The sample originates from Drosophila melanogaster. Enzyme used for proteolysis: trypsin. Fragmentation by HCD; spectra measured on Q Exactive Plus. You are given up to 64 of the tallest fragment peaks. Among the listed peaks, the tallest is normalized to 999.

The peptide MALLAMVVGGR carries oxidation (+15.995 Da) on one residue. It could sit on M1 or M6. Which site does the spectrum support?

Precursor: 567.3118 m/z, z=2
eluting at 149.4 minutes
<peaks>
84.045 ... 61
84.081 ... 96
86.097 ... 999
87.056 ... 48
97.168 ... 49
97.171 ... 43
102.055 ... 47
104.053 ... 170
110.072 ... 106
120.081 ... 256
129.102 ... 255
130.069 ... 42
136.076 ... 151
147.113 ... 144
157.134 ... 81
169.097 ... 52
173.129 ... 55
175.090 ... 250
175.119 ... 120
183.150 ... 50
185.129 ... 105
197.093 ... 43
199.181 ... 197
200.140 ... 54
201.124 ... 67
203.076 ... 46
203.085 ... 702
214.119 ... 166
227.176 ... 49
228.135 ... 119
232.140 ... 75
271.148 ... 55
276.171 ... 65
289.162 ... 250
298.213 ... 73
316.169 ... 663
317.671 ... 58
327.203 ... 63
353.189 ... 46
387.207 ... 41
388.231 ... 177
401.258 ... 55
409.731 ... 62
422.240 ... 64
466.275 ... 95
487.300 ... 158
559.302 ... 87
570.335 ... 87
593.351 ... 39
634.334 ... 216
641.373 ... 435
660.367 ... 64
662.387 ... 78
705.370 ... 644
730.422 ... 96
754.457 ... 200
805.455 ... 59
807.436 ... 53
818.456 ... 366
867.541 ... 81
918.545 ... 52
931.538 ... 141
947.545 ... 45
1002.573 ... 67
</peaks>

Answer: M6 (MALLAM(+15.99)VVGGR). Localization to M6 is in line with b2 at 203.085, b3 at 316.169 and y7 at 705.370; localization to M1 is not.

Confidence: 0.99
Assignments: 86.10 [immonium L/I] | 104.05 [immonium M] | 157.13 [internal-AL-CO] | 175.09 [a2] | 175.12 [y1] | 185.13 [internal-AL] | 199.18 [internal-LL-CO] | 203.09 [b2] | 214.12 [internal-VGG] | 227.18 [internal-LL] | 232.14 [y2] | 289.16 [y3] | 298.21 [internal-ALL] | 316.17 [b3] | 317.67 [y6^2] | 353.19 [y7^2] | 388.23 [y4] | 409.73 [y8^2] | 466.28 [y9^2] | 487.30 [y5] | 570.34 [y6-CH4SO] | 634.33 [y6] | 641.37 [y7-CH4SO] | 705.37 [y7] | 754.46 [y8-CH4SO] | 818.46 [y8] | 867.54 [y9-CH4SO] | 931.54 [y9] | 1002.57 [y10]